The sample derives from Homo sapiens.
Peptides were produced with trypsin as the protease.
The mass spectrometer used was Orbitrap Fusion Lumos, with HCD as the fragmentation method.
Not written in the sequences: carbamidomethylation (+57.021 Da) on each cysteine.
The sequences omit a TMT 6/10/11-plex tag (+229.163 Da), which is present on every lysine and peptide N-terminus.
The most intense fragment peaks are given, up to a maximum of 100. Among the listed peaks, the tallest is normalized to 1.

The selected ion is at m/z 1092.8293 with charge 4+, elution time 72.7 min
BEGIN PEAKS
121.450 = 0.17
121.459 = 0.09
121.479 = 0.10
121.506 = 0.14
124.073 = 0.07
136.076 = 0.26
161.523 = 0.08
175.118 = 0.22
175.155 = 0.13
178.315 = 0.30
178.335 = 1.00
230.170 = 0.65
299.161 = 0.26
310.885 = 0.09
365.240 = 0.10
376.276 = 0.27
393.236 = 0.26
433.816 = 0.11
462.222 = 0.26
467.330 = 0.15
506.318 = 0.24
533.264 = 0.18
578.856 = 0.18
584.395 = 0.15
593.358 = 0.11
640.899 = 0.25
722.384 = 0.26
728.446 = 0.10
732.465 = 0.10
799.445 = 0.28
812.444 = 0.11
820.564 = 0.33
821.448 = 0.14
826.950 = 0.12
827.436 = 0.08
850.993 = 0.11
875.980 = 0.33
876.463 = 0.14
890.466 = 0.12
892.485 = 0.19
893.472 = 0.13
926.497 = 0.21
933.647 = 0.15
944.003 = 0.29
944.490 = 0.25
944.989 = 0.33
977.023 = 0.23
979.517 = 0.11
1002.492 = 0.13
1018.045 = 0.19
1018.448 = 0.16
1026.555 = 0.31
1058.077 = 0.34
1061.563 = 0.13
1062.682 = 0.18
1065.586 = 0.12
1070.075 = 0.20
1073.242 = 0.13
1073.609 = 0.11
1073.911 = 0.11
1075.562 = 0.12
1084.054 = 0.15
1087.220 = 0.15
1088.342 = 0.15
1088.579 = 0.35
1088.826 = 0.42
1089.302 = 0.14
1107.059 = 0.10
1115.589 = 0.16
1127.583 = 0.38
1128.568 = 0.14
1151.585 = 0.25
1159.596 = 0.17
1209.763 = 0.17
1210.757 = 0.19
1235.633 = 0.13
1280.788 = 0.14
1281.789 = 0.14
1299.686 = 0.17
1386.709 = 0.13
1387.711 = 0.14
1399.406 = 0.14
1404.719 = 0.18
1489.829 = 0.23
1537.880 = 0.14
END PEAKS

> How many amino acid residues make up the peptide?
Its length is 31 residues.

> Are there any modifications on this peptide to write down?
Yes, this peptide has deamidation on N17.

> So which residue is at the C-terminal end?
K (lysine).

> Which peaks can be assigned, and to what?
376.276 -> y1, 820.564 -> y3, 933.647 -> y4, 467.330 -> y4²⁺, 1062.682 -> y5, 1209.763 -> y6, 1280.788 -> y7, 640.899 -> y7²⁺, 1537.880 -> y9, 850.993 -> y10²⁺, 1058.077 -> y14²⁺, 1115.589 -> y15²⁺, 1073.242 -> y22³⁺, 1159.596 -> y25³⁺, 393.236 -> b1, 506.318 -> b2, 593.358 -> b3, 722.384 -> b4, 821.448 -> b5, 892.485 -> b6, 979.517 -> b7, 1151.585 -> b9, 875.980 -> b12²⁺, 926.497 -> b13²⁺, 977.023 -> b14²⁺, 1026.555 -> b15²⁺, 1070.075 -> b16²⁺, 1127.583 -> b17²⁺, 1107.059 -> y15-NH3²⁺, 1018.045 -> b15-NH3²⁺, 1061.563 -> b16-NH3²⁺, 365.240 -> a1, 1088.342 -> precursor-H2O⁴⁺, 1088.579 -> precursor-NH3⁴⁺, 136.076 -> immonium Y, 230.170 -> tag ion, 1088.826 -> precursor-NH3⁴⁺ iso1, 1210.757 -> y6 iso1, 1281.789 -> y7 iso1

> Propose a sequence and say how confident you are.
YLSEVASGDNKQTTVSN[Deamidated]SQQAYQEAFEISKK
Match probability: 95%

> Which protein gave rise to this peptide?
14-3-3 protein beta/alpha (YWHAB, P31946), residues 130 to 160.

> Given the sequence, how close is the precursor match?
We calculate m/z 1092.8309, so the error is -1.4 ppm.